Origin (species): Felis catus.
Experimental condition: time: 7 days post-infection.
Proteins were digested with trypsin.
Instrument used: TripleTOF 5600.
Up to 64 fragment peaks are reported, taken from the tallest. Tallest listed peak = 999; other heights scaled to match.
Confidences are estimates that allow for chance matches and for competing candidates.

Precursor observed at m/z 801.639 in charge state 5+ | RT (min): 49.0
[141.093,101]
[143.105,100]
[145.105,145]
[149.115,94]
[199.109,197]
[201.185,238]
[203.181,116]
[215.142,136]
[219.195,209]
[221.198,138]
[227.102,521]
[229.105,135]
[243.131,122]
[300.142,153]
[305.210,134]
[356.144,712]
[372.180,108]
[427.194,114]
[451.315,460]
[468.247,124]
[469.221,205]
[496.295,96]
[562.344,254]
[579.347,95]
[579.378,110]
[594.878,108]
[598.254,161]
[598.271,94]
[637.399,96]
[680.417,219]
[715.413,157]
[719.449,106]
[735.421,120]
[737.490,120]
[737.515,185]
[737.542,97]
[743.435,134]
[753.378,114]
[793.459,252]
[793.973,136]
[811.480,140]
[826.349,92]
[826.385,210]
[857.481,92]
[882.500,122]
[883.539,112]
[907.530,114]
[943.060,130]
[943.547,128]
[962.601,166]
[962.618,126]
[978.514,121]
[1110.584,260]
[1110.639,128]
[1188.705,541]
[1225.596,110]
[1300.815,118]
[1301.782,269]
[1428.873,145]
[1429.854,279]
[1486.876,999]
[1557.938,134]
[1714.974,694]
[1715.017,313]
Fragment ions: 451.32 (y1 +K[+304.2054]), 579.38 (y2 +Q), 680.42 (y3 +T), 811.48 (y4 +M), 882.50 (y5 +A), 1110.58 (y7 +PM), 1225.60 (y8 +D), 737.52 (b1 +[+304.2054]-K[+304.2054]), 962.62 (b4 +GPA), 1188.71 (b6 +PE), 1301.78 (b7 +L), 1429.85 (b8 +Q), 1486.88 (b9 +G), 1714.97 (b11 +VE), 907.53 (b12^2 +V), 943.06 (b13^2 +A), 562.34 (y2-NH3), 793.46 (y4-H2O), 735.42 (b9-NH3^2), 199.11 (int PE-CO), 227.10 (int PE), 243.13 (int EL), 356.14 (int PEE), 598.27 (int PEELE), 305.21 (intact tag)
First choice: [+304.2054]-K[+304.2054]GPAPELQGVEVALAPEELELDPMAMTQK[+304.2054]
Confidence in the match: 0.99
Elemental formula: C156[13C]21H295N42[15N]3O54S2
Share of listed intensity explained: 58%
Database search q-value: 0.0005
Protein match: PSP proline-rich domain-containing protein (SF3B2, A0ABI8ART7)
Species: Felis catus
Neutral mass: 4003.159 Da
Residues the ladder does not order: G2-A4, P5-E6, V10-E11, L14-L21, P23-M24